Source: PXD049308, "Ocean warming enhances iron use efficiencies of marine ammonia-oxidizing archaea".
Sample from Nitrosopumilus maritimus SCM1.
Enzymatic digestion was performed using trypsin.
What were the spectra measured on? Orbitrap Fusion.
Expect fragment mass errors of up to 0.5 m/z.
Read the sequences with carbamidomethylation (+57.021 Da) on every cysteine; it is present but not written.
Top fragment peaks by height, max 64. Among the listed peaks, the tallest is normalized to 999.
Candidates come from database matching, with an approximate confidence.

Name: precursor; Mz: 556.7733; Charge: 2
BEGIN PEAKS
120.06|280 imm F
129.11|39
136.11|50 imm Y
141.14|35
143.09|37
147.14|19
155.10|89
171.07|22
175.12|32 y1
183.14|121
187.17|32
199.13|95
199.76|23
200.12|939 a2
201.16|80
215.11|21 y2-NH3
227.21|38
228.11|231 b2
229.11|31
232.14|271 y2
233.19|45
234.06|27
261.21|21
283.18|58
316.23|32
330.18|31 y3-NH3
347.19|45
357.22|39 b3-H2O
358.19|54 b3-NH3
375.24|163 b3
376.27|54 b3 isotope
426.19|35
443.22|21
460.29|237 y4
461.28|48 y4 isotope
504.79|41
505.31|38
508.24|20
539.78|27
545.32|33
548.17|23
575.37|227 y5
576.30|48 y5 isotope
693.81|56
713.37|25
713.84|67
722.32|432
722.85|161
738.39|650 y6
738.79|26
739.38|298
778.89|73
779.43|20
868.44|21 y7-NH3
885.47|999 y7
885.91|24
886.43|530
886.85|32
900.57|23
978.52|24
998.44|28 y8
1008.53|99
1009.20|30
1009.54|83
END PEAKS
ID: NLFYDLDGR
Certainty: secure
Could also be: none in contention
PTMs: none; Chemical formula: C50H73N13O16; Theoretical neutral mass: 1111.5298 Da; Precursor error: +2.0 ppm; Matched intensity: 59%; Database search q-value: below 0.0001; From protein: Peptidase (Nmar_1648, A9A1M9); Neutral mass: 1111.532 Da